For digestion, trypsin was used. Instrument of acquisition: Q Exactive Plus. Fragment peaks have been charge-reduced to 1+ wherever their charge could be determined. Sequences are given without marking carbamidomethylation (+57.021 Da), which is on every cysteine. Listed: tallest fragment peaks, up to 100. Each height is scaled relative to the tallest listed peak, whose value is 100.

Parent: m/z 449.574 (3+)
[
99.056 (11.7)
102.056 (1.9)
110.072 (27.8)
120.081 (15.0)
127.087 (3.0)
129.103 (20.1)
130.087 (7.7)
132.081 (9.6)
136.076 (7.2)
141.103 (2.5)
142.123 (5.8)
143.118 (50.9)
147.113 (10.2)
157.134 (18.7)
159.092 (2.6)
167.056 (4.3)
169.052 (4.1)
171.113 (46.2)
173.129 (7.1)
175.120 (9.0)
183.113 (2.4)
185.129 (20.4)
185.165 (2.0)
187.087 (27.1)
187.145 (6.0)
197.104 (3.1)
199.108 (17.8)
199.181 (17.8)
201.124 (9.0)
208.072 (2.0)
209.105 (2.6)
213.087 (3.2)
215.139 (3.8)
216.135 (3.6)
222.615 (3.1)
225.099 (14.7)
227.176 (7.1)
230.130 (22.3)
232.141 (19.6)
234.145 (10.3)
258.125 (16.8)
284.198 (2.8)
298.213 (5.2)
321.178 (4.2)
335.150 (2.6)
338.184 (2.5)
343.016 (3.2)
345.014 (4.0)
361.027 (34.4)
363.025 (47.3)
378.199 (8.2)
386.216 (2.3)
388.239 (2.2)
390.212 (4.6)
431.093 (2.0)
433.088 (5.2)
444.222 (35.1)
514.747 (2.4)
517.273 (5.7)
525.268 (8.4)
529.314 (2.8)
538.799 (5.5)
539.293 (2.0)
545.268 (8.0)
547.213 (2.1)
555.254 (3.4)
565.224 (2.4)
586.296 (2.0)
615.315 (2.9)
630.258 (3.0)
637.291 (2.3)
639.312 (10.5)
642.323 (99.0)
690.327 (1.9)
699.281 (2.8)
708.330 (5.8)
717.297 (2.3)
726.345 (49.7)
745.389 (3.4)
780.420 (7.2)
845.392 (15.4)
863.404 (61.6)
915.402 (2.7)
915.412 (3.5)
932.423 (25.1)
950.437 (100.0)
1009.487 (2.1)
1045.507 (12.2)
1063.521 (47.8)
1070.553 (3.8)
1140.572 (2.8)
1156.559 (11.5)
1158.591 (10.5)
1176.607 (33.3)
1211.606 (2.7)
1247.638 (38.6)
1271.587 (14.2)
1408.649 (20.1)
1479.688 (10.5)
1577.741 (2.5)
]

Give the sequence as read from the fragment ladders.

The uncharged mass of the precursor at m/z 449.574 (3+) is 1345.700 Da.

The y series is read from the C-terminus and starts from water plus a proton (19.018):
y1 147.113: +128.095 = K
y2 234.145: +87.032 = S
y3 321.178: +87.033 = S
y4 378.199: +57.021 = G
y5 525.268: +147.069 = F
y6 639.312: +114.044 = N
y7 726.345: +87.033 = S
y8 863.404: +137.059 = H
y9 950.437: +87.033 = S
y10 1063.521: +113.084 = L/I
y11 1176.607: +113.086 = L/I
y12 1247.638: +71.031 = A
Taking the last y ion from MH+ leaves 99.07 = V

b series from the N-terminal end, starting value H+ (1.007):
b2 171.113: +170.106 = a gap, perhaps A + V, or G + L/I
b3 284.198: +113.085 = L/I

Matched to VALLSHSNFGSSK, 1345.699 Da calc. The mass differences alone cannot distinguish L from I.

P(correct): 0.99
Marked peaks:
110.072 Imm-H
120.081 Imm-F
129.103 y1-H2O+
130.087 y1-NH3+
143.118 a2+
147.113 y1+
157.134 AL-CO internal
171.113 b2+
173.129 LS-CO internal
183.113 LS-H2O internal
185.129 AL internal
197.104 SH-CO internal
199.181 LL-CO internal
201.124 LS internal
216.135 y2-H2O+
225.099 SH internal
227.176 LL internal
234.145 y2+
284.198 b3+
298.213 ALL internal
321.178 y3+
338.184 LSH internal
378.199 y4+
525.268 y5+
615.315 y12-H2O++
639.312 y6+
708.330 y7-H2O+
726.345 y7+
845.392 y8-H2O+
863.404 y8+
932.423 y9-H2O+
950.437 y9+
1045.507 y10-H2O+
1063.521 y10+
1158.591 y11-H2O+
1176.607 y11+
1247.638 y12+